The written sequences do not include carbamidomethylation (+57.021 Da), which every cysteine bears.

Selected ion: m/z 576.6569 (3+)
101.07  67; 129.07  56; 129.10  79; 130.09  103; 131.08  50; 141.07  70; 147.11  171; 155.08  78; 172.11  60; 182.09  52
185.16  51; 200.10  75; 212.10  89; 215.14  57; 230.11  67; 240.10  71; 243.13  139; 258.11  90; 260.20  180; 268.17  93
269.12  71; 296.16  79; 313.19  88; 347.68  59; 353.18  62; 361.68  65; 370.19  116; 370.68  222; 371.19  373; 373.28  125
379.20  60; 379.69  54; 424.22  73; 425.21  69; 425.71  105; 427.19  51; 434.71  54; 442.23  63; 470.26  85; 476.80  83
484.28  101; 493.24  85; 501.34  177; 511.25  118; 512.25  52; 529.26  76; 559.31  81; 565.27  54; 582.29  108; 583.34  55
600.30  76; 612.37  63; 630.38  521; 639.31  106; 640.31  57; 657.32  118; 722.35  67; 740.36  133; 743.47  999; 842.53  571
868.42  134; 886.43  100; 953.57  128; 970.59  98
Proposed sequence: QAIESAGTQVLEQILK
How sure: firm
Could also be: -
Mods: none
Formula: C75H130N20O26
Calculated mass: 1726.9465 Da
Precursor error: +1.4 ppm
Share of listed intensity explained: 79%
Bonds covered: 14 of 15
Taxon: Pisum sativum
Observed mass: 1726.949 Da
Residues whose order the peaks leave open: Q1-A2
Interpreted peaks:
a_1: 101.07
AG internal: 129.07
y_1-H2O: 129.10
y_1-NH3: 130.09
y_1: 147.11
a_2: 172.11
b_2-H2O: 182.09
b_2: 200.10
TQ-H2O internal: 212.10
IE-CO internal: 215.14
TQ internal: 230.11
EQ-H2O internal: 240.10
IE internal: 243.13
EQ internal: 258.11
y_2: 260.20
b_3-NH3: 296.16
b_3: 313.19
LEQ-H2O internal: 353.18
LEQ internal: 371.19
y_3: 373.28
b_4-H2O: 424.22
b_4-NH3: 425.21
b_4: 442.23
QVLE internal: 470.26
y_8-H2O^2: 476.80
LEQI internal: 484.28
y_4: 501.34
b_5-H2O: 511.25
b_5: 529.26
b_6-H2O: 582.29
b_6: 600.30
y_5-H2O: 612.37
y_5: 630.38
b_7-H2O: 639.31
b_7: 657.32
b_8-H2O: 740.36
y_6: 743.47
y_7: 842.53
b_9-H2O: 868.42
b_9: 886.43
y_8-NH3: 953.57
y_8: 970.59

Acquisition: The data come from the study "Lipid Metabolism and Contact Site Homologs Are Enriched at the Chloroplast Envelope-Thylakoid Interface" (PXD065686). Organism(s): Lathyrus oleraceus. Recorded for this sample: material: chloroplast membrane fraction; extract: sucrose gradient membrane fraction, in-gel tryptic digest. The sample was digested using trypsin. These spectra were measured on Orbitrap Eclipse.